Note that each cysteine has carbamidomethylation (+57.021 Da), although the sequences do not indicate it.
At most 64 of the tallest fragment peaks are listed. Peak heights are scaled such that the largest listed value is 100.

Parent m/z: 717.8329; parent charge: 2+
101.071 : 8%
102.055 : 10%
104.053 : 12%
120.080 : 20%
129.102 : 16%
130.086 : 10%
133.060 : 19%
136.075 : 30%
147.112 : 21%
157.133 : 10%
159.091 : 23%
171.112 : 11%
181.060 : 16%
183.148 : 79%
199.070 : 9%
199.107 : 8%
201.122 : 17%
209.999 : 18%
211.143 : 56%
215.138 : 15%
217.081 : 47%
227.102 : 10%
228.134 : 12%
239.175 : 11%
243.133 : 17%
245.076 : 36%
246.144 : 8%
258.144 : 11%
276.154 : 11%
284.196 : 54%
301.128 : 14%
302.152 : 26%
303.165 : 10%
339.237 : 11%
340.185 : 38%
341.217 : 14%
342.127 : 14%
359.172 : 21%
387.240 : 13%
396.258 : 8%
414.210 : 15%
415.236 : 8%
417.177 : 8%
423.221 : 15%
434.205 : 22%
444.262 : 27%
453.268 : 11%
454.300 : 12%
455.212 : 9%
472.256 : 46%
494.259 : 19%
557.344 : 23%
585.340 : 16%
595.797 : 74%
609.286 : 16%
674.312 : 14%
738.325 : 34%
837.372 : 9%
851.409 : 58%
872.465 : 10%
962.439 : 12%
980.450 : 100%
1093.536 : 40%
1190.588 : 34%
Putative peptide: DEPLEIEDAFEK - 99%
Mods: none
Calculated monoisotopic mass: 1433.6562 Da
Bonds covered: 10 of 11
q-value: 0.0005
Measured neutral mass: 1433.651 Da
Residues whose order the peaks leave open: D1-E2
Labelled peaks: [(102.055, "imm E"), (120.080, "imm F"), (129.102, "y1-18"), (130.086, "y1-17"), (147.112, "y1"), (183.148, "int(PL-28)"), (199.107, "int(EP-28)"), (211.143, "int(PL)"), (215.138, "int(LE-28)"), (217.081, "a2"), (227.102, "int(EP)"), (243.133, "int(LE)"), (245.076, "b2"), (258.144, "y2-18"), (276.154, "y2"), (340.185, "int(EPL)"), (342.127, "b3"), (423.221, "y3"), (453.268, "int(PLEI)"), (455.212, "b4"), (494.259, "y4"), (595.797, "y10^2"), (609.286, "y5"), (738.325, "y6"), (851.409, "y7"), (962.439, "y8-18"), (980.450, "y8"), (1093.536, "y9"), (1190.588, "y10")]

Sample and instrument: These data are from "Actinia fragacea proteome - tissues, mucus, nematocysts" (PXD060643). The sample under study is from Actinia fragacea. Recorded for this sample: extract: SDT buffer protein extract, trypsin digest. The protein sample was treated with trypsin for digestion. The instrument was Q Exactive HF, and the fragmentation method was HCD.